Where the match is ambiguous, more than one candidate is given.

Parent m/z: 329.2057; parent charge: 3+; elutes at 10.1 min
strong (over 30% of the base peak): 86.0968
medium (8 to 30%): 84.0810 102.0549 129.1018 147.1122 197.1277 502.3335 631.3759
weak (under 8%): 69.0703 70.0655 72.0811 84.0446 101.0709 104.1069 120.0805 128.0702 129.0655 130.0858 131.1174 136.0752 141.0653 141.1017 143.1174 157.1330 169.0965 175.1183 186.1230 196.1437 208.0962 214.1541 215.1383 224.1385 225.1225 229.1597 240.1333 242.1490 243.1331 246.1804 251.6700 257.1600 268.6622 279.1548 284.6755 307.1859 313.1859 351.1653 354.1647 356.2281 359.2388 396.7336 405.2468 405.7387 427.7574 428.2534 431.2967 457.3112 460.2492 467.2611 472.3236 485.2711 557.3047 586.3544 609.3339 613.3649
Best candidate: IQLEAK(+57.02)VK
Probability correct: 0.90
Modifications: carbamidomethylation on K6
Monoisotopic mass: 984.5968 Da
Error: -1.5 ppm
Explained intensity: 68%
Bonds covered: 6 of 7
Measured neutral mass: 984.595 Da
Residues the ladder does not order: I1-Q2
What each peak is:
86.0968: imm(L/I)
129.1018: y1-H2O
502.3335: y4
102.0549: imm(E)
84.0810: imm(K-NH3)
147.1122: y1
631.3759: y5
84.0446: imm(E-H2O)
72.0811: imm(V)
427.7574: y7-H2O(2+)
130.0858: y1-NH3
246.1804: y2
242.1490: b2
225.1225: b2-NH3
215.1383: int. LE-CO
214.1541: a2
428.2534: y7-NH3(2+)
431.2967: y3
101.0709: imm(Q)
307.1859: y5-H2O(2+)
613.3649: y5-H2O
224.1385: b2-H2O
485.2711: int. EAK(+57.02)V
243.1331: int. LE
356.2281: int. AK(+57.02)V
257.1600: int. AK(+57.02)
251.6700: y4(2+)

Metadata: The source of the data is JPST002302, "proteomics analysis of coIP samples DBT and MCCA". Sample source (organism): Mus musculus. Sample details: genotype: wild type; treatment: anti-MCCA antibody pull-down. Proteolysis: trypsin. Instrument = Q Exactive; fragmentation = HCD.